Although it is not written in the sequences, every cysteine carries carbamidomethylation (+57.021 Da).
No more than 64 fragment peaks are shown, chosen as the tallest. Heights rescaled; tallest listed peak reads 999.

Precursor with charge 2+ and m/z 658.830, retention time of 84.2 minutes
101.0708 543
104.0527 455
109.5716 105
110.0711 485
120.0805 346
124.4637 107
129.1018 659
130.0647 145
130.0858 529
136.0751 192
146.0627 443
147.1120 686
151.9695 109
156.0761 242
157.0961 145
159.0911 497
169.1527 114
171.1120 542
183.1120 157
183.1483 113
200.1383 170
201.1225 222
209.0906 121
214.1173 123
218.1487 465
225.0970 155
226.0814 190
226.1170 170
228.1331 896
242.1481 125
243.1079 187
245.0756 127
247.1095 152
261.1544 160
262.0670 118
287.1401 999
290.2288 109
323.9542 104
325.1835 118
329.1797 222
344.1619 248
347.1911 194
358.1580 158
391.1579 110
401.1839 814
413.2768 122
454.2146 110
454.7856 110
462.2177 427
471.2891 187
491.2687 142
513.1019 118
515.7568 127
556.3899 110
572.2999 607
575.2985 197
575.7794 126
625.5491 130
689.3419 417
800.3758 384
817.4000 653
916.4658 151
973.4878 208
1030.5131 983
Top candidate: (ac)-MLGGVQNLDEAK (0.99)
Theoretical neutral mass: 1315.6442 Da
Share of listed intensity explained: 71%
Backbone bonds with an ion: 11 of 11
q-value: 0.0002
Protein: Bm4976, isoform b (Bm4976, A0A1I9G0K6)
Residues: 34-45
Species: Brugia malayi
Observed mass: 1315.645 Da
Residues the ladder does not order: none
Interpreted peaks:
101.0708 543 imm Q
104.0527 455 imm M
109.5716 105 n/a
110.0711 485 n/a
120.0805 346 n/a
124.4637 107 n/a
129.1018 659 y1-H2O
130.0647 145 n/a
130.0858 529 y1-NH3
136.0751 192 n/a
146.0627 443 a1
147.1120 686 y1
151.9695 109 n/a
156.0761 242 n/a
157.0961 145 int. GV
159.0911 497 n/a
169.1527 114 n/a
171.1120 542 int. LG
183.1120 157 n/a
183.1483 113 n/a
200.1383 170 y2-H2O
201.1225 222 y2-NH3
209.0906 121 n/a
214.1173 123 int. GGV
218.1487 465 y2
225.0970 155 n/a
226.0814 190 n/a
226.1170 170 n/a
228.1331 896 int. VQ
242.1481 125 n/a
243.1079 187 int. QN
245.0756 127 int. DE
247.1095 152 n/a
261.1544 160 n/a
262.0670 118 n/a
287.1401 999 b2
290.2288 109 n/a
323.9542 104 n/a
325.1835 118 n/a
329.1797 222 y3-H2O
344.1619 248 b3
347.1911 194 y3
358.1580 158 int. LDE
391.1579 110 n/a
401.1839 814 b4
413.2768 122 n/a
454.2146 110 n/a
454.7856 110 n/a
462.2177 427 y4
471.2891 187 n/a
491.2687 142 n/a
513.1019 118 n/a
515.7568 127 y10++
556.3899 110 n/a
572.2999 607 y11++
575.2985 197 y5
575.7794 126 n/a
625.5491 130 n/a
689.3419 417 y6
800.3758 384 y7-NH3
817.4000 653 y7
916.4658 151 y8
973.4878 208 y9
1030.5131 983 y10

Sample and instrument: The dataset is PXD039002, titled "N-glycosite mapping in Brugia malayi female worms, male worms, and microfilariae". Sample: Brugia malayi. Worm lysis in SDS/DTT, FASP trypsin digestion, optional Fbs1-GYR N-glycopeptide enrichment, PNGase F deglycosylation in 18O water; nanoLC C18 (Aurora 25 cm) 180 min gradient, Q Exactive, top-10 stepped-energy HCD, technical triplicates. The sample: material: whole worms; time: adult female; treatment: PNGase F deglycosylation in 18O water; extract: total tryptic peptides (no enrichment). The digestion used trypsin. Instrument used: Q Exactive. Fragmentation used: HCD.